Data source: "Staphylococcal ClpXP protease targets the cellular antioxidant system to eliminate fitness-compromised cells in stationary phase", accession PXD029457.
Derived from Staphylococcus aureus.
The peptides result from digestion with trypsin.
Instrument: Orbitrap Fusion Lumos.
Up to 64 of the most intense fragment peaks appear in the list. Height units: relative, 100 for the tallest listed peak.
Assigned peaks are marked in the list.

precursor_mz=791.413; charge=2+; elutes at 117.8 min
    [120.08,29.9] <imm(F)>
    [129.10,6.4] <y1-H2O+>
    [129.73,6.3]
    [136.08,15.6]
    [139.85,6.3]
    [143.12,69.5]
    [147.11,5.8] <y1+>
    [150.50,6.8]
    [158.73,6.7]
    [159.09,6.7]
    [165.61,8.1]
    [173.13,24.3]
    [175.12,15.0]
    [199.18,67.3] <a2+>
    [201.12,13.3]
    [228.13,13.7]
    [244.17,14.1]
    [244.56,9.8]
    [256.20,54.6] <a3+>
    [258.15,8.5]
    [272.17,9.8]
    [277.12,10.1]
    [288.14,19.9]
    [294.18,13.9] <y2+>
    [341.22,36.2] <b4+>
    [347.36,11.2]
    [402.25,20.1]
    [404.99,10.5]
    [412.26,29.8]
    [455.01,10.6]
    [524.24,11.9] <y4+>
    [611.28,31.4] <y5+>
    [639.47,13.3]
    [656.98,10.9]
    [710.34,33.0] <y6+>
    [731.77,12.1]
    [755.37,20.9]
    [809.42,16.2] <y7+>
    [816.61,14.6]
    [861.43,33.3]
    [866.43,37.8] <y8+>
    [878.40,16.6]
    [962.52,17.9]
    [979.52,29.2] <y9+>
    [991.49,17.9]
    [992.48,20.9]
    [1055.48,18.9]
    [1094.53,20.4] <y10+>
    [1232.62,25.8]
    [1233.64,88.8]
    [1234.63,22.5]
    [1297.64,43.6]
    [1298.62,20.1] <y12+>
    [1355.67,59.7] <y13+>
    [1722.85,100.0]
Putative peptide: IIGGFDLGVVSDDFK - near certain
PTMs: none
Molecular formula: C73H112N16O23
Theoretical neutral mass: 1580.8086 Da
Explained intensity: 36%
Cleavages seen: 12 of 14
Protein: Probable glycine dehydrogenase (decarboxylating) subunit 1 (gcvPA, P64217)
Residues: 406-420
Termini: one end was not made by the enzyme
Residues the ladder does not order: none